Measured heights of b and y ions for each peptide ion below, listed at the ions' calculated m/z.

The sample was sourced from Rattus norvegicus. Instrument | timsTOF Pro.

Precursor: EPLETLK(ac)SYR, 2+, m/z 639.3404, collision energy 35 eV
338.182 25 y2
425.214 66 y3
469.229 55 b4
595.320 87 y4
708.404 90 y5
809.452 100 y6
853.467 27 b7
938.494 56 y7
940.499 47 b8
1051.578 32 y8

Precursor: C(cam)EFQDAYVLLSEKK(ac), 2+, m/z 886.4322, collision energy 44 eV
290.081 99 b2
317.218 25 y2
437.149 39 b3
446.261 13 y3
533.293 80 y4
565.208 33 b4
646.377 26 y5
680.234 36 b5
751.272 55 b6
759.461 100 y6
858.529 54 y7
914.335 40 b7
1013.403 48 b8
1021.593 33 y8
1092.630 52 y9
1126.487 12 b9
1207.657 20 y10
1335.715 54 y11
1482.784 39 y12

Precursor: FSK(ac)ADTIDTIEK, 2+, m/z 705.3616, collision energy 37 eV
276.155 64 y2
389.239 81 y3
405.213 100 b3
476.250 49 b4
490.287 85 y4
605.314 38 y5
718.398 47 y6
819.446 63 y7
934.473 38 y8
1005.510 46 y9
1134.568 56 b10
1175.615 62 y10
1262.647 29 y11

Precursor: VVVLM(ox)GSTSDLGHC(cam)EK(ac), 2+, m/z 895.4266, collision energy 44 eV
298.213 87 b3
411.297 65 b4
478.197 52 y3
558.332 100 b5
615.255 50 y4
615.353 11 b6
672.277 13 y5
702.385 27 b7
785.361 40 y6
803.433 62 b8
890.465 65 b9
900.388 67 y7
987.420 50 y8
1005.492 55 b10
1088.468 64 y9
1175.500 58 y10
1232.521 54 y11
1379.557 77 y12
1492.641 25 y13

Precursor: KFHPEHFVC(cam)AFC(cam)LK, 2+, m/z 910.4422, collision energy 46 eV
413.230 80 b3
420.228 94 y3
510.282 94 b4
567.296 81 y4
638.333 73 y5
639.325 79 b5
798.364 66 y6
897.432 89 y7
923.452 100 b7
1044.500 84 y8
1310.602 29 y10
1407.655 44 y11
1544.714 49 y12

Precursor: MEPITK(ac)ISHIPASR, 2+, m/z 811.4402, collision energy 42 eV
261.090 19 b2
333.188 53 y3
358.143 44 b3
430.241 100 y4
471.227 36 b4
543.325 39 y5
572.275 35 b5
680.384 43 y6
742.380 48 b6
767.416 76 y7
855.464 27 b7
880.500 48 y8
942.496 30 b8
1050.605 18 y9
1079.555 13 b9
1151.653 25 y10
1192.639 41 b10
1264.737 19 y11
1361.790 15 y12

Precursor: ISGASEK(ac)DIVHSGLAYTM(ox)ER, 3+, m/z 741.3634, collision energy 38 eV
258.145 15 b3
329.182 15 b4
358.158 31 y5^2
393.676 21 y6^2
416.214 13 b5
451.197 18 y3
545.257 19 b6
552.245 21 y4
590.774 43 y10^2
633.820 30 b12^2
640.309 12 y11^2
662.331 15 b13^2
696.851 38 y12^2
715.308 28 y5
715.362 8 b7
718.873 15 b14^2
754.364 28 y13^2
786.345 14 y6
830.389 16 b8
839.417 16 y14^2
899.429 12 y7
903.938 54 y15^2
943.473 2 b9
947.454 58 y16^2
956.451 26 y8
982.973 14 y17^2
1011.483 38 y18^2
1024.486 15 b19^2
1043.483 29 y9
1055.000 100 y19^2
1179.600 12 b11
1180.542 13 y10
1279.610 7 y11
1392.694 3 y12